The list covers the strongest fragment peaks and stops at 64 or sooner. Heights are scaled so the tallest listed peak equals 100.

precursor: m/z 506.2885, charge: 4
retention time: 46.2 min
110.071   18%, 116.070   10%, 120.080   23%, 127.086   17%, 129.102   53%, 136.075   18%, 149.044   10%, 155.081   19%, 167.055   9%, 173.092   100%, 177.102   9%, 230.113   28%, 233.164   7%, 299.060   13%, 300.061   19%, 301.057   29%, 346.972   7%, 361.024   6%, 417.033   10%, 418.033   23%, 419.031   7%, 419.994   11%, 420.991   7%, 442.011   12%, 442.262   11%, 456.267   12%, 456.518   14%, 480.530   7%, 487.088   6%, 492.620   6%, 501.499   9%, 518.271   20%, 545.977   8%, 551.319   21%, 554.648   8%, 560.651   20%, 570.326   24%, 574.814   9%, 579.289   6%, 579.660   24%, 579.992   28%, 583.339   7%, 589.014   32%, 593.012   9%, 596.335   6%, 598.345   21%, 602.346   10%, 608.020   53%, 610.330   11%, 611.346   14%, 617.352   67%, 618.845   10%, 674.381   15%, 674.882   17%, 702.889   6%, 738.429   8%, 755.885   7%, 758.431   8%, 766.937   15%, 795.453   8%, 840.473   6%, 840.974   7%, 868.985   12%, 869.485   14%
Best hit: ITRRFTMELAKKGFIGPG
Probability correct: 99%
Modifications: none
Precursor error: +0.2 ppm
Bonds covered: 9 of 17
Measured neutral mass: 2021.125 Da
Fragment ions: y2 = 173.092 | y3 = 230.113 | b8++ = 518.271 | b9++ = 574.814 | b10++ = 610.330 | b11++ = 674.381 | b12++ = 738.429 | b12+++ = 492.620 | b13++ = 766.937 | b14++ = 840.473 | b14+++ = 560.651 | b15+++ = 598.345 | b16+++ = 617.352 | y2-H2O = 155.081 | b6-NH3 = 758.431 | int(ELAK) = 442.262 | imm(F) = 120.080 | b11++ M+1 = 674.882 | b14++ M+1 = 840.974

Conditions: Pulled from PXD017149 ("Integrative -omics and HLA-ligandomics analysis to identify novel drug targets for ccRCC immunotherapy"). Biological source: Homo sapiens. Sample details: material: tumor tissue; clinical group: clear cell renal cell carcinoma; extract: HLA class II peptides (Tü39 and L243 immunoprecipitation). No protease digestion was performed before the peptides were measured. Instrument: LTQ Orbitrap; fragmentation: HCD.